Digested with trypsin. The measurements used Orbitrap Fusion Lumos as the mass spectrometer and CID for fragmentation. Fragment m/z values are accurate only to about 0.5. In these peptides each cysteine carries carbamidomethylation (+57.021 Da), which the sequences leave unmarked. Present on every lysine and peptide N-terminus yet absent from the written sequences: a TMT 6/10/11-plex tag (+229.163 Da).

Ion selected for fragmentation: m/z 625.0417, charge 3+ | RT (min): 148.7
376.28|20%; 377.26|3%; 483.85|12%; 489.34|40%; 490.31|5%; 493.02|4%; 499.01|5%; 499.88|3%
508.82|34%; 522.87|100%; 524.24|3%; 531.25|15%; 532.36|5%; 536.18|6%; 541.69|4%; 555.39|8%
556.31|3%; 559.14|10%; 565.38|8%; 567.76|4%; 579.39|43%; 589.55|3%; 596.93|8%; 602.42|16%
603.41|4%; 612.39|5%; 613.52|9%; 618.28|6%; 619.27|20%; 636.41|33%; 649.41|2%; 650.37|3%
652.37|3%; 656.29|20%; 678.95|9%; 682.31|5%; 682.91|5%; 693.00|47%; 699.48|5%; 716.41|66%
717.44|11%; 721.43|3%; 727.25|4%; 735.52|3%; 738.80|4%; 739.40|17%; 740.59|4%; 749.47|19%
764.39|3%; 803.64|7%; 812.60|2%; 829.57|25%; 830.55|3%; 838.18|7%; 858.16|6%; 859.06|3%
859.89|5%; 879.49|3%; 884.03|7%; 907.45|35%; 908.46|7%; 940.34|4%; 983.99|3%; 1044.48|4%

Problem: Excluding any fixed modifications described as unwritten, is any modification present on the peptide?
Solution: No.

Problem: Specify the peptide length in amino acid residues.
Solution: Residues: 12.

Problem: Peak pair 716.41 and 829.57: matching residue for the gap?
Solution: A difference of 113.16 is observed; it matches leucine or isoleucine (L/I), residue mass 113.08.

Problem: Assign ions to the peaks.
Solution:
  376.28 y1
  489.34 y2
  602.42 y3
  716.41 y4
  829.57 y5
  483.85 y6^2
  524.24 b2
  652.37 b3
  739.40 b4
  907.45 b6
  1044.48 b7
  522.87 b7^2
  579.39 b8^2
  636.41 b9^2
  693.00 b10^2
  699.48 y4-NH3
  619.27 p-H2O^3
  490.31 y2 13C
  603.41 y3 13C
  717.44 y4 13C
  740.59 b4 13C
  830.55 y5 13C
  908.46 b6 13C

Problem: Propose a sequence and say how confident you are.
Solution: FFQSPAHINLLK
Certainty: 99%

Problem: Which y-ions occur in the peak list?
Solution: y1, y2, y3, y4, y5 and y6.

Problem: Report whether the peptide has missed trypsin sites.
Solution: Zero.

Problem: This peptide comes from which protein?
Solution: Ectopic P granules protein 5 homolog (EPG5, Q9HCE0), residues 1339 to 1350.

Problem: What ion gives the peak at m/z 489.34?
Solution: The peak at m/z 489.34 is the ion y2, which here means the last 2 residues (LK), charge 1+.